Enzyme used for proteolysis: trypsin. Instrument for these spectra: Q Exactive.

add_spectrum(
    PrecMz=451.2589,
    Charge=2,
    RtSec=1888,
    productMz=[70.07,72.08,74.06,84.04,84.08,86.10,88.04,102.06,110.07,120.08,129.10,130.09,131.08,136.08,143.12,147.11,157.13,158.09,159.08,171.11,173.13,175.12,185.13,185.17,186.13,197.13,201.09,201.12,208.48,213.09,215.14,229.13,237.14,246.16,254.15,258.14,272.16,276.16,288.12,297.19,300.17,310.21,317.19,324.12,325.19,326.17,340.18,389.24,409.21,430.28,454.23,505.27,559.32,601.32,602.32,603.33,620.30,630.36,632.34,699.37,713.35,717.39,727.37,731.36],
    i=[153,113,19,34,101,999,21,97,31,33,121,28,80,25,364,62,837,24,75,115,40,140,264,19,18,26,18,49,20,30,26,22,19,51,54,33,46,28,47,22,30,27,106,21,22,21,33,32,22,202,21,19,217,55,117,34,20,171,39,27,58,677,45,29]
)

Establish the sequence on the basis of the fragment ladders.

Precursor at m/z 451.2589 and 2+, hence neutral mass 900.503 Da.

With water plus a proton (19.018) as the starting point, the y ladder from the C-terminus reads:
y1 175.12: +156.10 = R
y2 246.16: +71.04 = A
y3 317.19: +71.03 = A
y4 430.28: +113.09 = L/I
y5 559.32: +129.04 = E
y6 630.36: +71.04 = A
y7 717.39: +87.03 = S
The last y ion falls 184.12 short of MH+, which corresponds to a gap that may be A + L/I (this step gives no order)

b ions read from the N-terminal end; the starting point is a proton (1.007):
b2 185.13: +184.12 = a gap that may be A + L/I (this step gives no order)
b3 272.16: +87.03 = S

Putting the steps together: <184.12>SAELAAR. This is not a full sequence. I and L are not distinguished.

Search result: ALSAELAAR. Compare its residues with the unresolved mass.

184.12: AL, 184.121 by calculation
The peptide's calculated mass is 900.503 Da.

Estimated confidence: high, 99%
Fragment assignments: immonium E-H2O = 84.04; immonium L/I = 86.10; immonium E = 102.06; internal SA-CO = 131.08; a2+ = 157.13; y1-NH3+ = 158.09; internal SA = 159.08; internal LS-CO = 173.13; y1+ = 175.12; b2+ = 185.13; internal AE = 201.09; internal LS = 201.12; y2-NH3+ = 229.13; y2+ = 246.16; b3-H2O+ = 254.15; b3+ = 272.16; internal SAE = 288.12; y3-NH3+ = 300.17; y3+ = 317.19; b4-H2O+ = 325.19; y4+ = 430.28; b5-H2O+ = 454.23; y5+ = 559.32; y6+ = 630.36; y7-H2O+ = 699.37; y7+ = 717.39